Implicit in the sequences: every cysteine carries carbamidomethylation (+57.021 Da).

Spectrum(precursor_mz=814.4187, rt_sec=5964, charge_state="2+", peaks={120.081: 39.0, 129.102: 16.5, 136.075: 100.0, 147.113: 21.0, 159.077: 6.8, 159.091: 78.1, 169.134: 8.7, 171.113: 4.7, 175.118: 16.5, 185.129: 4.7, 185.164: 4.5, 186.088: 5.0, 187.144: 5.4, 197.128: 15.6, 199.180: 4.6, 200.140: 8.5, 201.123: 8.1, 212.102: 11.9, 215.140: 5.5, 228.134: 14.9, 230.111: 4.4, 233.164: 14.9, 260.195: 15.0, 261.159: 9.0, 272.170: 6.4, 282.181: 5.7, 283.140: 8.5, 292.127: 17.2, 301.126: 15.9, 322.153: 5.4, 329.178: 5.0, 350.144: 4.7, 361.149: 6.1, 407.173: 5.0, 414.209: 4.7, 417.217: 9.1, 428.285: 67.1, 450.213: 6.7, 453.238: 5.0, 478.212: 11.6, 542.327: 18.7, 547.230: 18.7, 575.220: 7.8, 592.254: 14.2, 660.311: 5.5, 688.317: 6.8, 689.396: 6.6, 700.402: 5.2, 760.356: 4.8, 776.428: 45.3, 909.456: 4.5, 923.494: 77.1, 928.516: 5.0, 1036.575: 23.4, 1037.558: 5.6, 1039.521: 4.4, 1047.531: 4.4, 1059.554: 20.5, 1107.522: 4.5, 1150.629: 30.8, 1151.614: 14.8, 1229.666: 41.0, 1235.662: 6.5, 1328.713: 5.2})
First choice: AGYWNLFSFNPALK [very high]
Mods: none
Calculated mass: 1626.8195 Da
Share of listed intensity explained: 70%
Cleavages seen: 10 of 13
Residues whose order the peaks leave open: A1-Y3, P11-A12
Labelled peaks:
immonium Y 136.075
immonium W 159.091
y(8)+ 923.494
y(4)+ 428.285
y(7)+ 776.428
immonium F 120.081
y(10)+ 1150.629
y(9)+ 1036.575
y(1)+ 147.113
y(5)+ 542.327
b(3)+ 292.127
y(1)-H2O+ 129.102
internal WN 301.126
y(2)+ 260.195
internal NL 228.134
internal LF-CO 233.164
b(5)+ 592.254
internal NP 212.102
b(4)+ 478.212
internal LF 261.159
internal NPA 283.140
internal NL-CO 200.140
b(5)-NH3+ 575.220
b(6)-NH3+ 688.317
a(4)+ 450.213
y(6)+ 689.396
internal PAL 282.181
internal AL 185.129

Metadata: The sample: organism: human gut metagenome; material: feces; clinical group: healthy; extract: protein fraction from sequential DNA/RNA/protein extraction, in-gel tryptic digest. Digestion: trypsin. Tandem mass spectra were obtained on Q Exactive HF.